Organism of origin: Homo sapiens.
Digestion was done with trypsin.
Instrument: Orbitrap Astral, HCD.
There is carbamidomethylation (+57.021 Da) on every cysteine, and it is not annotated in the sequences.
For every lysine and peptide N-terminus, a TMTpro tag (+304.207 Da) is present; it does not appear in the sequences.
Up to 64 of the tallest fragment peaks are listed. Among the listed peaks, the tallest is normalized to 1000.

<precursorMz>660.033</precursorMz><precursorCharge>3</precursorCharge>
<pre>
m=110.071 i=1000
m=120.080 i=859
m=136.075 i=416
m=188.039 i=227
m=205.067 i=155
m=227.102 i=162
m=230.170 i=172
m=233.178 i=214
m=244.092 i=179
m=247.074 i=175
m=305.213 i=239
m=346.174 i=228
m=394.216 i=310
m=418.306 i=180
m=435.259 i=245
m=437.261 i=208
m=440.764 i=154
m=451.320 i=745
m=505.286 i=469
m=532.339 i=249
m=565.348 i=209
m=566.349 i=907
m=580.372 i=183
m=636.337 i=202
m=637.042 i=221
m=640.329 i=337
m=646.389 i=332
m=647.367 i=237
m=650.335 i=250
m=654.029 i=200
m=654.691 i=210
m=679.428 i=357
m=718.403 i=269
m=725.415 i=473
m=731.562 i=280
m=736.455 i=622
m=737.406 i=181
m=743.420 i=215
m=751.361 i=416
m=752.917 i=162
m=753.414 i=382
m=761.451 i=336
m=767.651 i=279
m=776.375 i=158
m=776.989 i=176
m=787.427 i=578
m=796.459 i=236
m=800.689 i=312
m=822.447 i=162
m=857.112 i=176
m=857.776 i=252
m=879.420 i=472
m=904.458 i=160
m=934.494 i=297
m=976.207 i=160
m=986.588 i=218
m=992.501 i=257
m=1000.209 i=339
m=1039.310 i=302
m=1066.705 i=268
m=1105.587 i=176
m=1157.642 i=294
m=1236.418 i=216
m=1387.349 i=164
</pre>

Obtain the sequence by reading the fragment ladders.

The precursor's neutral mass is 1977.077 Da, given m/z 660.033 and charge 3+.

Starting from water plus a proton (19.018), the y series reads from the C-terminus:
y1 451.320: +432.302 = K(+304.21)
y2 566.349: +115.029 = D
y3 679.428: +113.079 = L/I
y4 736.455: +57.027 = G
y6 986.588: +250.133 = a gap that could be H + L/I
From the last y ion up to MH+: 991.50 = a gap (residues unknown)

The b-ion series, read from the N-terminus, with a start of 1.007 (one proton):
b2 505.286: +504.279 = a gap that could be A + E, after taking off the terminal +304.21
b3 636.337: +131.051 = M
b4 751.361: +115.024 = D
b5 879.420: +128.059 = Q
b6 992.501: +113.081 = L/I
b7 1105.587: +113.086 = L/I

The complement of y 736.455 lies 137.05 from b 1105.587: H

Combined: [gap 504.279]MDQLLHGLDK. These steps give only the mass of each gap. Leu and Ile weigh the same, so both are written L.

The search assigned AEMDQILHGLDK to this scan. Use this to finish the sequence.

504.279 = [TMTpro]-AE (calculated 504.287)
Total: 1977.085 Da calculated, 1977.077 Da from the precursor.

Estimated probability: 99%
Matched peaks: 451.320 [y1], 566.349 [y2], 679.428 [y3], 736.455 [y4], 437.261 [y5(2+)], 986.588 [y6], 737.406 [y10(2+)], 505.286 [b2], 636.337 [b3], 751.361 [b4], 879.420 [b5], 992.501 [b6], 1105.587 [b7], 650.335 [b9(2+)], 654.029 [p-18(3+)], 110.071 [immonium H], 305.213 [intact tag]